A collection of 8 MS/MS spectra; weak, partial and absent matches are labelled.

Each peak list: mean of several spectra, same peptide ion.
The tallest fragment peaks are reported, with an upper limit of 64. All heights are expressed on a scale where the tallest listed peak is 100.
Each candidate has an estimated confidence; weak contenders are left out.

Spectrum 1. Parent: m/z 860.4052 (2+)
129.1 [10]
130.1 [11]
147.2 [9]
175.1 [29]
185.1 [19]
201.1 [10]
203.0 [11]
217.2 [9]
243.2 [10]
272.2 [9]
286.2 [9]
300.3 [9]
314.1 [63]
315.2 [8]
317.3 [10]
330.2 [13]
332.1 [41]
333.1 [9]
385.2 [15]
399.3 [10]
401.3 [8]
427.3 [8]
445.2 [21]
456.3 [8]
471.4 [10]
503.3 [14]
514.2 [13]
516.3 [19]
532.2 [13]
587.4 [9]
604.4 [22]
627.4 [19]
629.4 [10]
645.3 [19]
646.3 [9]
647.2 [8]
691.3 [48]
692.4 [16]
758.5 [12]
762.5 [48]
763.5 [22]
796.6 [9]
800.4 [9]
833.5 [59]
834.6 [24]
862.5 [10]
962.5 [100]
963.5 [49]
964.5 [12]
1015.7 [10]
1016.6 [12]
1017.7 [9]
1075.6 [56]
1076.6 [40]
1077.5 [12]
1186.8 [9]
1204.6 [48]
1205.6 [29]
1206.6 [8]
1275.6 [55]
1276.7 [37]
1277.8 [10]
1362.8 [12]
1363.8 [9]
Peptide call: DSEIAEIEAASTGEAAR, 0.99
Calculated monoisotopic mass: 1718.7959 Da
Fragment matches: y3 +AAR = 317.3, y5 +GE = 503.3, y6 +T = 604.4, y7 +S = 691.3, y8 +A = 762.5, y9 +A = 833.5, y10 +E = 962.5, y11 +I = 1075.6, y12 +E = 1204.6, y13 +A = 1275.6, b2 +DS = 203.0, b3 +E = 332.1, b4 +I = 445.2, b5 +A = 516.3, b6 +E = 645.3, b7 +I = 758.5, y3-NH3 = 300.3, y6-NH3 = 587.4, b2-H2O = 185.1, b3-H2O = 314.1, b4-H2O = 427.3, b6-H2O = 627.4, y1 or a2 = 175.1, b6 M+1 = 646.3, y7 M+1 = 692.4, y8 M+1 = 763.5, y9 M+1 = 834.6, y10 M+1 = 963.5, y11 M+1 = 1076.6, y12 M+1 = 1205.6, y13 M+1 = 1276.7

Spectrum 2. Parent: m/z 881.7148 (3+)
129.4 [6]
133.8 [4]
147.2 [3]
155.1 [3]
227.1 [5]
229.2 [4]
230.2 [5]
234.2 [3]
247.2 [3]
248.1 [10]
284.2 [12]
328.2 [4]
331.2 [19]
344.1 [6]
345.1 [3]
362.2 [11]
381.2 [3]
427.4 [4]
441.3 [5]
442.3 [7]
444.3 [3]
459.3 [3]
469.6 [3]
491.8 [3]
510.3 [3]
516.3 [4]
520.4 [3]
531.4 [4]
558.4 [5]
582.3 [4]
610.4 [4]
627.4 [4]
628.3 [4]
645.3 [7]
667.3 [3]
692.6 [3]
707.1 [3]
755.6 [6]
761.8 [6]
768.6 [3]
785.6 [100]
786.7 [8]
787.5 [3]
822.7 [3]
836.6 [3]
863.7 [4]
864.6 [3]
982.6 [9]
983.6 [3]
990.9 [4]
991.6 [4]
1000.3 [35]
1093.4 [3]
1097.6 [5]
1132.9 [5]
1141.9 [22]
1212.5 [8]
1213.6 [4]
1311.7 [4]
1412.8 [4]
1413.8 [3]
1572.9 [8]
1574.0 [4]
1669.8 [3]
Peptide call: C[+57.0215]SNPGEPETVC[+57.0215]TVDDGTHEVQPSK, 0.99
Calculated monoisotopic mass: 2642.1225 Da
Fragment matches: y1 +K = 147.2, y2 +S = 234.2, y3 +P = 331.2, y5 +VQ = 558.4, y9 = 982.6, y10 +D = 1097.6, y11 +D = 1212.5, y12 +V = 1311.7, y13 +T = 1412.8, y15 2+ +VC[+57.0215] = 836.6, y18 2+ +PET = 1000.3, y21 2+ +PGE = 1141.9, b2 +C[+57.0215]S = 248.1, b3 +N = 362.2, b5 +PG = 516.3, b6 +E = 645.3, b6-H2O = 627.4, b6-NH3 = 628.3, y9 M+1 = 983.6, y13 M+1 = 1413.8

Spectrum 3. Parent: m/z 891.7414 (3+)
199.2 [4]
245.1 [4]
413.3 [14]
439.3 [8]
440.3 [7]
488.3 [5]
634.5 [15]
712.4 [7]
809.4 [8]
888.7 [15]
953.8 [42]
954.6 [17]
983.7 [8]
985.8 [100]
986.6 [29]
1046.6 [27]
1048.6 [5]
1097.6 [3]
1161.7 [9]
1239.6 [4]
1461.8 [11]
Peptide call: DTSTANNPPPFAPSDDPTVDM[+15.9949]PSRK, 0.60
Fragment matches: y5 = 634.5, y9 = 1046.6, y10 +D = 1161.7, y16 2+ = 888.7, y18 2+ +PP = 985.8, b2-H2O = 199.2, b19-H2O 2+ = 953.8

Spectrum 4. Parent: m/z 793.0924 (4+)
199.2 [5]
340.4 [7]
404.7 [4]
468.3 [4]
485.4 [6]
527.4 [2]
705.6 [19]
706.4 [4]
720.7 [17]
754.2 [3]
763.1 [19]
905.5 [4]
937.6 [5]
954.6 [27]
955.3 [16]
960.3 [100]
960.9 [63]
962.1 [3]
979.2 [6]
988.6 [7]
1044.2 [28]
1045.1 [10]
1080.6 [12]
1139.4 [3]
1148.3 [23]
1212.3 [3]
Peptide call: AGYPEDNQHALNGYDDEEVDEEGHPGRR, 0.90
Calculated monoisotopic mass: 3168.3405 Da
Fragment matches: y4 = 485.4, y6 2+ +GH = 340.4, y7 2+ +E = 404.7, y8 +E = 937.6, y12 2+ = 705.6, y13 2+ +D = 763.1, y18 2+ = 1044.2, y20 2+ +HA = 1148.3, y21 2+ +Q = 1212.3, y25 3+ = 960.3, y4-NH3 = 468.3

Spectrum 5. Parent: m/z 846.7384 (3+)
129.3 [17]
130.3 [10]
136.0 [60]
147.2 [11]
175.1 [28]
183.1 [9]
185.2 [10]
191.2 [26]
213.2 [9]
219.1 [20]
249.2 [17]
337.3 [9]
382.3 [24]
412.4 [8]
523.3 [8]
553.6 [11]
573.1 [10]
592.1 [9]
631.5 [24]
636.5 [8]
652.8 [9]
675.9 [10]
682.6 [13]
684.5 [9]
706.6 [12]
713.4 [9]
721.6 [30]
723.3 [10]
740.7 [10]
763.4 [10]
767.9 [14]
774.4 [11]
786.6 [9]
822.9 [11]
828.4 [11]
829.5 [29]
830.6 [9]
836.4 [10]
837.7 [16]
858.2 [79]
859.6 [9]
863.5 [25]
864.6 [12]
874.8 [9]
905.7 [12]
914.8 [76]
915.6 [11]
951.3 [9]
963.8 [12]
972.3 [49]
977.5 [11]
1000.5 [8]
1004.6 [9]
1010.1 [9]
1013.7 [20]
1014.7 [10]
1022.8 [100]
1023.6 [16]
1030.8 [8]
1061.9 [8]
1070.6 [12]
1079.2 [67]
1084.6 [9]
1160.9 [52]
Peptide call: AFYLTDLGSEHGTWITDNEGRR, 0.99
Calculated monoisotopic mass: 2537.1935 Da
Fragment matches: y1 +R = 175.1, y5 = 631.5, y11 2+ = 652.8, y12 2+ +H = 721.6, y14 3+ +SE = 553.6, y15 2+ +G = 858.2, y16 2+ +L = 914.8, y17 2+ +D = 972.3, y18 2+ +T = 1022.8, y19 2+ +L = 1079.2, y20 2+ +Y = 1160.9, y20 3+ = 774.4, b2 +AF = 219.1, b3 +Y = 382.3, b8-H2O = 863.5, a2 = 191.2, y14 2+ or y7-H2O = 829.5, imm. Y = 136.0, b8-H2O M+1 = 864.6

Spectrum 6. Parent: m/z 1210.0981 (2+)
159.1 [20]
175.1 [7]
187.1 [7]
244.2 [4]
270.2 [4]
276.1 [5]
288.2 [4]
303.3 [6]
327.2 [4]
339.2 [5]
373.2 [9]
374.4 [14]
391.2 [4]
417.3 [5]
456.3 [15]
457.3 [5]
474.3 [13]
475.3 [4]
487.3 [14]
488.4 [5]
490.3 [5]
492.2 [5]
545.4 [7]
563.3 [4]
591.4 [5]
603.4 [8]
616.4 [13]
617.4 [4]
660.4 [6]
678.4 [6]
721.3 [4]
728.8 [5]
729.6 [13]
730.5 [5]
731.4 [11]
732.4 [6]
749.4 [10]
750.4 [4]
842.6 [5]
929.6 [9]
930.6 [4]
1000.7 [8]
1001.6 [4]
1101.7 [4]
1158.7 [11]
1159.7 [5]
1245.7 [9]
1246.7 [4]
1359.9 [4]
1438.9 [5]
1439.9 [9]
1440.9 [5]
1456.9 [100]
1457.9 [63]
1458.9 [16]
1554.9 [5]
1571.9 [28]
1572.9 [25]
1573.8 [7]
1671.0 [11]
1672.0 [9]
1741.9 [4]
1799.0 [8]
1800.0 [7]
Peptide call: DAWTFGAVDPNSGTASLLELAQR, 0.99
Calculated monoisotopic mass: 2418.1816 Da
Fragment matches: y1 +R = 175.1, y2 +Q = 303.3, y3 +A = 374.4, y4 +L = 487.3, y5 +E = 616.4, y6 +L = 729.6, y7 +L = 842.6, y8 +S = 929.6, y9 +A = 1000.7, y10 +T = 1101.7, y11 +G = 1158.7, y12 +S = 1245.7, y13 +N = 1359.9, y14 +P = 1456.9, y15 +D = 1571.9, y16 +V = 1671.0, y17 +A = 1741.9, y18 +G = 1799.0, b2 +DA = 187.1, b3 +W = 373.2, b4 +T = 474.3, b6 +FG = 678.4, b7 +A = 749.4, y14-H2O = 1438.9, y14-NH3 = 1439.9, y15-NH3 = 1554.9, b4-H2O = 456.3, b5-H2O = 603.4, b6-H2O = 660.4, b7-H2O = 731.4, b4 M+1 = 475.3, y4 M+1 = 488.4, y5 M+1 = 617.4, y6 M+1 = 730.5, b7 M+1 = 750.4, y8 M+1 = 930.6, y9 M+1 = 1001.6, y11 M+1 = 1159.7, y12 M+1 = 1246.7, y14-NH3 M+1 = 1440.9, y14 M+1 = 1457.9, y15 M+1 = 1572.9, y16 M+1 = 1672.0, y18 M+1 = 1800.0

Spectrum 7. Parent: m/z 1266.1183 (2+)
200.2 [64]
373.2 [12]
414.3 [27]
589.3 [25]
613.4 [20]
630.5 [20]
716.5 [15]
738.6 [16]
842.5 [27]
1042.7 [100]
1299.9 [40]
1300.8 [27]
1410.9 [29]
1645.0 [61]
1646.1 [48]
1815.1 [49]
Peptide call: AQEMEQGIDDDASVIAQTQLAVAK, 0.90
Calculated monoisotopic mass: 2530.2221 Da
Fragment matches: y10 = 1042.7, y13 +ASV = 1299.9, y16 +DDD = 1645.0, y18 +GI = 1815.1, b2 +AQ = 200.2, b5 +EME = 589.3, y13 M+1 = 1300.8, y16 M+1 = 1646.1

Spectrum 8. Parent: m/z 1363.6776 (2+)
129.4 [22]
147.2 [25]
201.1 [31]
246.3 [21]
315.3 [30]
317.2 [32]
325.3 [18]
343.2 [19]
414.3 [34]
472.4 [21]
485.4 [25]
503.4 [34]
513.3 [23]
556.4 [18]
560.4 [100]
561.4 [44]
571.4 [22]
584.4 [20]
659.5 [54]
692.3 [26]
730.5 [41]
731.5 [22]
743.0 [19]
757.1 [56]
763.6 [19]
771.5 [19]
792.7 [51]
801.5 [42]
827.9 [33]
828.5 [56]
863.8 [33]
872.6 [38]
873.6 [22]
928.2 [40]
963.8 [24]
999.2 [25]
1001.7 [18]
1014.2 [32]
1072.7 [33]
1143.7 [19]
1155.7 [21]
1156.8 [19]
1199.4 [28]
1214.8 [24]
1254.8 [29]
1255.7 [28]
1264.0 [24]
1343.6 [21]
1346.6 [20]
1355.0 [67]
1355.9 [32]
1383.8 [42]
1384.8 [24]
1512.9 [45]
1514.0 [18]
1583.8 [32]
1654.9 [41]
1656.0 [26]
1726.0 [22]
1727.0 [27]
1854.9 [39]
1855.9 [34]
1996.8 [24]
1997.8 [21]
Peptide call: AEEAAVEAVREVEEAAAEAAAVGGEAVK, 0.99
Calculated monoisotopic mass: 2725.3406 Da
Fragment matches: y1 +K = 147.2, y2 +V = 246.3, y3 +A = 317.2, y5 +GE = 503.4, y6 +G = 560.4, y7 +V = 659.5, y8 +A = 730.5, y9 +A = 801.5, y10 +A = 872.6, y11 +E = 1001.7, y12 +A = 1072.7, y13 +A = 1143.7, y14 +A = 1214.8, y15 +E = 1343.6, y21 2+ = 1014.2, y25 2+ = 1199.4, y26 2+ +E = 1264.0, b2 +AE = 201.1, b5 +EAA = 472.4, b6 +V = 571.4, b8 +EA = 771.5, b11 +VRE = 1155.7, b12 +V = 1254.8, b13 +E = 1383.8, b14 +E = 1512.9, b14 2+ = 757.1, b15 +A = 1583.8, b15 2+ = 792.7, b16 +A = 1654.9, b17 +A = 1726.0, b18 +E = 1854.9, b18 2+ = 928.2, b19 2+ +A = 963.8, b20 2+ +A = 999.2, y5-H2O = 485.4, parent-H2O 2+ = 1355.0, y6 M+1 = 561.4, y8 M+1 = 731.5, y10 M+1 = 873.6, b11 M+1 = 1156.8, b12 M+1 = 1255.7, b13 M+1 = 1384.8, b14 M+1 = 1514.0, b16 M+1 = 1656.0, b17 M+1 = 1727.0, b18 M+1 = 1855.9

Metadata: Sample from Zea mays. Fragmentation was carried out by HCD. Fragment m/z values are accurate only to about 0.5.